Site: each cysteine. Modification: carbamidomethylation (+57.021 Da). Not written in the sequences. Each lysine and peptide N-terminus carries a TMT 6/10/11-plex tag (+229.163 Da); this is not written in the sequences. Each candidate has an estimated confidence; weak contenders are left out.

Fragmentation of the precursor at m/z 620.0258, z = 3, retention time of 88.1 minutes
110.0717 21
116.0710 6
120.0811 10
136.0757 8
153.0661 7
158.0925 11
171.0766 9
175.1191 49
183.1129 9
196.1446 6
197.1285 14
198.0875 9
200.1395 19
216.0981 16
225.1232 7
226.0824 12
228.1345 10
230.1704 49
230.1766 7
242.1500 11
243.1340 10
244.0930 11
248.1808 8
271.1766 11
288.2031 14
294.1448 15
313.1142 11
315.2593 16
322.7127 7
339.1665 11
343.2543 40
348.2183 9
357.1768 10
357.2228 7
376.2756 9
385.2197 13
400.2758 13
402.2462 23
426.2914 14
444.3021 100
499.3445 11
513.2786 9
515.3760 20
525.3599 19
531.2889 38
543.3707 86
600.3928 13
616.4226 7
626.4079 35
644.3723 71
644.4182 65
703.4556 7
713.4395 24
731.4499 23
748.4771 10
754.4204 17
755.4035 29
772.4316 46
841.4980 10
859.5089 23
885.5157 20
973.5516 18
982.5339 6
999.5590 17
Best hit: LTVTSQNLQLENLR
Probability correct: 0.99
Lower-ranked matches: nothing close
Mods: only the fixed ones
Calculated mass: 1857.0523 Da
Precursor error: +1.8 ppm
Matched intensity: 83%
Cleavages seen: 13 of 13
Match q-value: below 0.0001
Source protein: HLA class II histocompatibility antigen gamma chain (CD74, P04233)
Species: Homo sapiens
Order not fixed by the main ion series: none
Peak labels:
y1	175.1191
y2	288.2031
y3	402.2462
y4	531.2889
y5	644.3723
y6	772.4316
y7	885.5157
y8	999.5590
b1	343.2543
b2	444.3021
b3	543.3707
b4	644.4182
b5	731.4499
b6	859.5089
b7	973.5516
y1-NH3	158.0925
y2-NH3	271.1766
y3-NH3	385.2197
y4-H2O	513.2786
y6-H2O	754.4204
y6-NH3	755.4035
y8-NH3	982.5339
b2-H2O	426.2914
b3-H2O	525.3599
b4-H2O	626.4079
b5-H2O	713.4395
b6-H2O	841.4980
a1	315.2593
a3	515.3760
a4	616.4226
a5	703.4556
internal-SQ-H2O	198.0875
internal-NL-CO	200.1395
internal-SQ	216.0981
internal-LE-H2O	225.1232
internal-EN-H2O	226.0824
internal-NL	228.1345
internal-LQ	242.1500
internal-LE	243.1340
internal-EN	244.0930
internal-LEN-H2O	339.1665
internal-LEN	357.1768
whole tag	230.1704

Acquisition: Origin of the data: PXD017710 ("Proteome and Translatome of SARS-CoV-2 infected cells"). Organism(s): Homo sapiens. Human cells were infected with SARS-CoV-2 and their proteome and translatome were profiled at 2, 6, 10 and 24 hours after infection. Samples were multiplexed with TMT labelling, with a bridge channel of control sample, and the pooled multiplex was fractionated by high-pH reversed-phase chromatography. Sample details: run type: fraction series; material: cells; fraction: 6. Cleavage enzyme: trypsin. Instrument: Q Exactive HF (fragmentation by HCD).